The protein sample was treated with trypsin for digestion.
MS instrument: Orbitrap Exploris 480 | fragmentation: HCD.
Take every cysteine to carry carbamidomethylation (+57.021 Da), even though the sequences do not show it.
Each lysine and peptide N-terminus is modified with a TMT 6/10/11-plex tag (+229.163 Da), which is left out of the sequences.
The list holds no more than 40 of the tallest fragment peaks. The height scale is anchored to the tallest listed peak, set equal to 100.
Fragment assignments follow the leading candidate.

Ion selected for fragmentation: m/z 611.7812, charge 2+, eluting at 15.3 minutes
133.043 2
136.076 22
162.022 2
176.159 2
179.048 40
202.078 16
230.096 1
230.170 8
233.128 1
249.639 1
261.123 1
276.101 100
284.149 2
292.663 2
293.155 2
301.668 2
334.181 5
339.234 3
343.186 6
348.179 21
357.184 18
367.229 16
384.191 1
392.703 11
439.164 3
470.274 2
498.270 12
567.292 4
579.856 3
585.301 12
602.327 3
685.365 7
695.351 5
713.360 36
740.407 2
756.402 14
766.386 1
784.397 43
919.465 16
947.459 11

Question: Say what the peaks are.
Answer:
| m/z | ion |
|---|---|
| 179.048 | y1 |
| 276.101 | y2 |
| 439.164 | y3 |
| 367.229 | b1 |
| 498.270 | b2 |
| 585.301 | b3 |
| 713.360 | b4 |
| 357.184 | b4^2 |
| 784.397 | b5 |
| 392.703 | b5^2 |
| 947.459 | b6 |
| 567.292 | b3-H2O |
| 695.351 | b4-H2O |
| 348.179 | b4-H2O^2 |
| 766.386 | b5-H2O |
| 384.191 | b5-NH3^2 |
| 339.234 | a1 |
| 470.274 | a2 |
| 685.365 | a4 |
| 756.402 | a5 |
| 919.465 | a6 |
| 233.128 | YP-CO internal |
| 261.123 | YP internal |
| 133.043 | imm. C(cam) |
| 136.076 | imm. Y |
| 230.170 | intact tag |

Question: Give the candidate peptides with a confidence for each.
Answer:
1) HMSQAYPC (very high, 99%)

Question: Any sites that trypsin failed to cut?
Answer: Count: 0.

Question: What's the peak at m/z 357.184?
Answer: The signal at m/z 357.184 corresponds to b4^2, namely the first 4 residues (HMSQ), charge 2+.